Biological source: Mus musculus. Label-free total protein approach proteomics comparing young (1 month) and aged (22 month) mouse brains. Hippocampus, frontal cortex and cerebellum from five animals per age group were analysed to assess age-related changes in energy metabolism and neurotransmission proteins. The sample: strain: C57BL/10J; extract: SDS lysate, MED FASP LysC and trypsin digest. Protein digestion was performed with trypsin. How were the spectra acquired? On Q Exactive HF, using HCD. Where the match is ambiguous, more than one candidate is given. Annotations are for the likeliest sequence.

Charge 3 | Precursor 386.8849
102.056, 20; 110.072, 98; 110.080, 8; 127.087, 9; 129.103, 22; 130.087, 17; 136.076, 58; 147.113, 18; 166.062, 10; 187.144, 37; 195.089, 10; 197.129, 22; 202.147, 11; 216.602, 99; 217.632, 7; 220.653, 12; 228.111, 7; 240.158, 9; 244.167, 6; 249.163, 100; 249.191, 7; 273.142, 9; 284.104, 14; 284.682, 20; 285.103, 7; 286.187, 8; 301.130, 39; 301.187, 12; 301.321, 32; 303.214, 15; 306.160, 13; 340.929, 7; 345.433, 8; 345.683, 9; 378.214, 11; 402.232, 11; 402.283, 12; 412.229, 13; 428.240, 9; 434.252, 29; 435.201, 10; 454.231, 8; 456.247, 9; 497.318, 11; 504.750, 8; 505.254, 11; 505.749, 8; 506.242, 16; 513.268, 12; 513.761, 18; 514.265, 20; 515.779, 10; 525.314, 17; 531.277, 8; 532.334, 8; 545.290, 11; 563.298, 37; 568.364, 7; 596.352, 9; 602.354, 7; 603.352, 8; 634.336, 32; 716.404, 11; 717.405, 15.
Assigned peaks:
147.113,y1
303.214,y2
434.252,y3
217.632,y3(2+)
563.298,y4
634.336,y5
412.229,b4
525.314,b5
596.352,b6
129.103,y1-H2O
130.087,y1-NH3
286.187,y2-NH3
545.290,y4-H2O
127.087,a2
497.318,a5
102.056,imm(E)
Best hit: GPRTIAEMRK (confident, 99%)
Modifications: none | Formula: C48H87N17O14S | Error: -0.9 ppm | Backbone bonds with an ion: 6 of 9 | Protein: Auxilin (Dnajc6, Q80TZ3) | Location: 824-833 | Taxon: Mus musculus | Observed mass: 1157.633 Da